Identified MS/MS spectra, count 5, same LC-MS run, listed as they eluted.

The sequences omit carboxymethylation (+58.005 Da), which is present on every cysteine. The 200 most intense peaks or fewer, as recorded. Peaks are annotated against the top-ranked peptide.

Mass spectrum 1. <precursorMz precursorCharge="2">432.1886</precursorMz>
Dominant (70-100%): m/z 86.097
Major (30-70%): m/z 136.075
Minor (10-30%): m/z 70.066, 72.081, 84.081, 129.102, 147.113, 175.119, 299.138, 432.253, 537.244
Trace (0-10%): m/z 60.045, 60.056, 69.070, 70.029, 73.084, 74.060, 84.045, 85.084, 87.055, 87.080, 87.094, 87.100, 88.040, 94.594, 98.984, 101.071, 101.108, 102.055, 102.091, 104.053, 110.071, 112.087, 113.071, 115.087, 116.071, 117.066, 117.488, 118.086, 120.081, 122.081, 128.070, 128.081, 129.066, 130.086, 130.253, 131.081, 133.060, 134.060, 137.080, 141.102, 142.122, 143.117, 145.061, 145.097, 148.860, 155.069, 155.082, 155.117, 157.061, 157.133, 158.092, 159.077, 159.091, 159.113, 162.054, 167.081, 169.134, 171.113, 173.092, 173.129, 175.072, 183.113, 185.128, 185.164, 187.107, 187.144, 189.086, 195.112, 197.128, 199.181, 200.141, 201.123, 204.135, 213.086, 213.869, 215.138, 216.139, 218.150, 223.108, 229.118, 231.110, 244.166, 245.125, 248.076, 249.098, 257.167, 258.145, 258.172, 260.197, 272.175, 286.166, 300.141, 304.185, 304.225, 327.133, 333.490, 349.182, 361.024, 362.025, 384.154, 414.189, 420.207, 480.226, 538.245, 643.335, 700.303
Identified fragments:
175.12  y1 +R
349.18  y3 +SS
480.23  y4 +M
537.24  y5 +G
700.30  y6 +Y
327.13  b2 +YY
384.15  b3 +G
158.09  y1-NH3
245.13  y2-NH3
299.14  a2
60.05  imm S
104.05  imm M
112.09  imm R-NH3
136.08  imm Y
137.08  imm Y 13C
300.14  a2 13C
538.25  y5 13C
Top hit: YYGMSSR
Conf.: 95%
Theoretical neutral mass: 862.3643 Da
Matched intensity: 27%
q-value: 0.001

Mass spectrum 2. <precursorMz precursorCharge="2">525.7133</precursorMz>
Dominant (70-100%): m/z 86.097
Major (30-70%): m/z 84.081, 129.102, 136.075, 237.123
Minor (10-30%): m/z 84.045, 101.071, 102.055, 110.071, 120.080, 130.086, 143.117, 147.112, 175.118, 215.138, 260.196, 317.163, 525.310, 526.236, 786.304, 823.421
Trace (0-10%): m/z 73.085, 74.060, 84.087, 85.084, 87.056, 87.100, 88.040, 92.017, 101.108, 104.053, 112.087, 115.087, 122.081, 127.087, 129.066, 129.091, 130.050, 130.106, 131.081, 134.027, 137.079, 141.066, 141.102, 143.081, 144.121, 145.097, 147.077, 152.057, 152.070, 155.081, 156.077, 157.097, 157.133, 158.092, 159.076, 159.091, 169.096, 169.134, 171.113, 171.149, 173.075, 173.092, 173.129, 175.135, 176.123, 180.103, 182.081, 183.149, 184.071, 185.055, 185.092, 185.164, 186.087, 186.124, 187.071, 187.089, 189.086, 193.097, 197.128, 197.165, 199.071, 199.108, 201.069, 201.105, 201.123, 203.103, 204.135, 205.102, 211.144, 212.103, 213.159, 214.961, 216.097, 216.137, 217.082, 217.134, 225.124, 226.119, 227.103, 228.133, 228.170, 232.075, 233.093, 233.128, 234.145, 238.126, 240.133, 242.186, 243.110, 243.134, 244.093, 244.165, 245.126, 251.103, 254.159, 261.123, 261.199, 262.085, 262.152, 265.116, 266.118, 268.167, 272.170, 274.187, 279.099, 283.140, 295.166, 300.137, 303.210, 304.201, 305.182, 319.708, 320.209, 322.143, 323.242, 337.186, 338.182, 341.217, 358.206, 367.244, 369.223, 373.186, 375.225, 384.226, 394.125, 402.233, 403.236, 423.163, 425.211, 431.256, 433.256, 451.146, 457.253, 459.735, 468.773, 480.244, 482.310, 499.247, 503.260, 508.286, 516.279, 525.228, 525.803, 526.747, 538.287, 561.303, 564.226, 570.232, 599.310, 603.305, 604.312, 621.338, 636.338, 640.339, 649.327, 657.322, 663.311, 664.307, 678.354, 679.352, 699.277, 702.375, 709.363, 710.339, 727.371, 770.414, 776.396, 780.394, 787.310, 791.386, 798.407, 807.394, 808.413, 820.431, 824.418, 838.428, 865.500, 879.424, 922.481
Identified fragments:
175.12  y1 +R
262.15  y2 +S
423.16  y3 +C
570.23  y4 +F
699.28  y5 +E
786.30  y6 +S
265.12  b2 +TY
158.09  y1-NH3
245.13  y2-NH3
74.06  a1
237.12  a2
84.05  imm E-H2O
102.06  imm E
112.09  imm R-NH3
120.08  imm F
136.08  imm Y
137.08  imm Y 13C
176.12  y1 13C
238.13  a2 13C
787.31  y6 13C
Top hit: TYSEFCSR
Conf.: 98%
Theoretical neutral mass: 1049.4124 Da
Matched intensity: 19%
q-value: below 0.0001
Probable second peptide in the scan: RPISADSAIM[+15.9949]NPASK [z=3] - y1 147.11, y2 234.15, b2 254.16, y3 305.18, b3 367.24, y4 402.23, y5 516.28, b5 525.31, b6 640.34, y6 663.31, b7 727.37, y7 776.40, b8 798.41

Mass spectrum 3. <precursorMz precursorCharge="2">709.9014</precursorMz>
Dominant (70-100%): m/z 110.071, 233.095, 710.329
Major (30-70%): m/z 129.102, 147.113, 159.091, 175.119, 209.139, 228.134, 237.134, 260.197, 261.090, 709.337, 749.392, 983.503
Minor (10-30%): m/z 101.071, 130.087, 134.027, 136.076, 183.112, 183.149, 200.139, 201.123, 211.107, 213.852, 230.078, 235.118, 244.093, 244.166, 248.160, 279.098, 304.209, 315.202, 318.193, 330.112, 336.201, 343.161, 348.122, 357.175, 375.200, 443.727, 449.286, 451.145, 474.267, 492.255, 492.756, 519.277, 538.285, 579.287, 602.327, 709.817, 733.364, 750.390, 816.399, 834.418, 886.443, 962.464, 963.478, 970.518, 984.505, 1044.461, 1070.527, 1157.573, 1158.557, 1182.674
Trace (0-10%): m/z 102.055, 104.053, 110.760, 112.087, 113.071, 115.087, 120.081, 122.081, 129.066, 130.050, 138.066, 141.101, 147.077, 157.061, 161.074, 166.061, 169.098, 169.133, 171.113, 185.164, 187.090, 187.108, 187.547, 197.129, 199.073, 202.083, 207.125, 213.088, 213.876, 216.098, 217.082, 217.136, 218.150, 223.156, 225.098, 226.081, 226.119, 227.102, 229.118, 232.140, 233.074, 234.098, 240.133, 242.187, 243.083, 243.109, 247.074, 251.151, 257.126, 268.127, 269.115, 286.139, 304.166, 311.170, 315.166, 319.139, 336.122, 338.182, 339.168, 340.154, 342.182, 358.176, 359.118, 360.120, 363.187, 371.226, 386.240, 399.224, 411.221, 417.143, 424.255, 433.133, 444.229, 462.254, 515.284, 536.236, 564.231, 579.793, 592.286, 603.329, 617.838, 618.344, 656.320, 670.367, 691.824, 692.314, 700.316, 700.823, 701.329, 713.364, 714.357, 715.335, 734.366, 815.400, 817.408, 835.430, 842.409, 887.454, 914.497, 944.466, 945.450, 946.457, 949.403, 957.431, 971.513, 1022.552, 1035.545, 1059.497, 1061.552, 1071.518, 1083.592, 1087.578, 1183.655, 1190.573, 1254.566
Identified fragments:
147.11  y1 +K
218.15  y2 +A
315.20  y3 +P
386.24  y4 +A
970.52  y10
1083.59  y11 +L
1182.67  y12 +V
237.13  b2 +HV
336.20  b3 +V
449.29  b4 +L
129.10  y1-H2O
130.09  y1-NH3
200.14  y2-H2O
201.12  y2-NH3
318.19  b3-H2O
1183.66  b12-H2O
209.14  a2
228.13  internal GVA
240.13  internal APA
102.06  imm E
110.07  imm H
Top hit: HVVLPTETGVAPAK
Conf.: 90%
Theoretical neutral mass: 1417.7929 Da
Matched intensity: 20%
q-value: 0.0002

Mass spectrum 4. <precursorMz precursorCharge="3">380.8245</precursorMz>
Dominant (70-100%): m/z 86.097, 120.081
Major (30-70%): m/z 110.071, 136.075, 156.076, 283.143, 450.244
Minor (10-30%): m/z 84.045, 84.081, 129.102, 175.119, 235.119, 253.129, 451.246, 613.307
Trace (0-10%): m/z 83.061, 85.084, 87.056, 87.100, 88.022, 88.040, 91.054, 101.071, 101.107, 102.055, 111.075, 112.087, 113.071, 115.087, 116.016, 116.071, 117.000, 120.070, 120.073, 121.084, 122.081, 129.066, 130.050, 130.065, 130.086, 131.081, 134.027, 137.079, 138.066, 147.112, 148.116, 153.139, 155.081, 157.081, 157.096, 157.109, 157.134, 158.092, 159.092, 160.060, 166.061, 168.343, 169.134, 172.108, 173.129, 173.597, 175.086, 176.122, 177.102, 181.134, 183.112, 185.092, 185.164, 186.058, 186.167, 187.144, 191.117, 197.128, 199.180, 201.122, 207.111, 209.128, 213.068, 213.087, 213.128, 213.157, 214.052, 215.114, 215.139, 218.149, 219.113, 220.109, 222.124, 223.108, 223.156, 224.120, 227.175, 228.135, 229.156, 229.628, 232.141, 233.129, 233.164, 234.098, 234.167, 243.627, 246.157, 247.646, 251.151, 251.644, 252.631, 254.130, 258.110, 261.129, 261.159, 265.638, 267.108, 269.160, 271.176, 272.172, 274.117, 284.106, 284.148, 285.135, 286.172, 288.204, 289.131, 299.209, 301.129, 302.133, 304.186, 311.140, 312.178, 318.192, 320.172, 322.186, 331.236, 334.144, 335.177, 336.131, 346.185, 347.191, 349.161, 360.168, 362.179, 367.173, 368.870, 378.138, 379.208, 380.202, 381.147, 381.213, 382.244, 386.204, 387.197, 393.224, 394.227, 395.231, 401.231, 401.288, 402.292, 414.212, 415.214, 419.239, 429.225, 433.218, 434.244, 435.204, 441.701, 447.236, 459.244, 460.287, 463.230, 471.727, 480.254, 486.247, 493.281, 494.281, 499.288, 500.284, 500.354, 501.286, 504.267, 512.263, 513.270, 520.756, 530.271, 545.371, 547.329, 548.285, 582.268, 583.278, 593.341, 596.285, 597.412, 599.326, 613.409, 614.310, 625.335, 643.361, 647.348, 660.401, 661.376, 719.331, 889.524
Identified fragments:
175.12  y1 +R
336.13  y2 +C
435.20  y3 +V
582.27  y4 +F
719.33  y5 +H
360.17  y5 2+
441.70  y6 2+ +Y
157.11  y1-H2O
158.09  y1-NH3
134.03  a1
110.07  imm H
112.09  imm R-NH3
120.08  imm F
136.08  imm Y
111.08  imm H 13C
121.08  imm F 13C
137.08  imm Y 13C
176.12  y1 13C
Top hit: CPYHFVCR
Conf.: 98%
Theoretical neutral mass: 1139.4528 Da
Matched intensity: 26%
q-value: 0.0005

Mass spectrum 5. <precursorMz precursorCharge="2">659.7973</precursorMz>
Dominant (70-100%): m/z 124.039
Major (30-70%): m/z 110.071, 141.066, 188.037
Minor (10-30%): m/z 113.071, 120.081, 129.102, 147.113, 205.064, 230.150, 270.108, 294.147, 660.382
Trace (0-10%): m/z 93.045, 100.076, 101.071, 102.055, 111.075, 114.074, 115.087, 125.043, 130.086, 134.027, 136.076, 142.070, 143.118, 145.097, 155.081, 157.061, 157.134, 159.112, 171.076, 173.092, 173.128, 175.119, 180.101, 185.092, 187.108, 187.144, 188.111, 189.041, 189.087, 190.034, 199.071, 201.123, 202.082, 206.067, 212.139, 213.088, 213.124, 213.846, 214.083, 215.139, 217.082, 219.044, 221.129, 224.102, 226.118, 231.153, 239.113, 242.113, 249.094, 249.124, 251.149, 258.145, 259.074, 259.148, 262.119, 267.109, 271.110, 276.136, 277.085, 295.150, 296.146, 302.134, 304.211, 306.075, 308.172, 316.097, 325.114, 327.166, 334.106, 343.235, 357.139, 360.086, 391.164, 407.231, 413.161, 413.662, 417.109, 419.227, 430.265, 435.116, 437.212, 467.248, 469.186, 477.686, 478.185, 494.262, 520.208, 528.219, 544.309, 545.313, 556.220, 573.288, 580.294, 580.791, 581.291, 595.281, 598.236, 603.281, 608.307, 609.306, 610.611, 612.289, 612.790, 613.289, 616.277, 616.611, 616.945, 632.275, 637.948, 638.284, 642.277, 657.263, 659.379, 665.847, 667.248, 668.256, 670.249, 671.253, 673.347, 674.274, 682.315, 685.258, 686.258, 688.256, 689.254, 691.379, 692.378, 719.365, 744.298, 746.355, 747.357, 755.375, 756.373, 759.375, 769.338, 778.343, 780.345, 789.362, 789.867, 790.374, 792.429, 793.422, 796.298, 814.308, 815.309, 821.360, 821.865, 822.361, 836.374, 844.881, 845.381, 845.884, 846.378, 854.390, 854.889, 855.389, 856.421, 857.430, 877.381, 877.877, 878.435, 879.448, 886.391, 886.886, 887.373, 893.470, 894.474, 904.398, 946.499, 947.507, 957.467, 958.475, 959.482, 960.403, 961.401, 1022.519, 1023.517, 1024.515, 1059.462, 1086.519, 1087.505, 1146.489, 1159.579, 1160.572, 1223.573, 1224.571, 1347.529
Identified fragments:
175.12  y1 +R
595.28  y5
682.32  y6 +S
845.38  y7 +Y
960.40  y8 +D
173.09  b2 +AT
155.08  b2-H2O
242.11  b3-H2O
145.10  a2
120.08  imm F
136.08  imm Y
846.38  y7 13C
961.40  y8 13C
Top hit: ATSVDYSSFADR
Conf.: 85%
Next best: other (confidence 15%)
Theoretical neutral mass: 1317.5837 Da
Matched intensity: 7%
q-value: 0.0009

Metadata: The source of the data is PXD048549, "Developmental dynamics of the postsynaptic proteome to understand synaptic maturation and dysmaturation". Species in the dataset: Callithrix jacchus and Mus musculus. Conditions of this sample: health: normal; time: adult; extract: postsynaptic density fraction. Enzyme: trypsin. Precursors were fragmented using HCD; instrument: Q Exactive HF-X.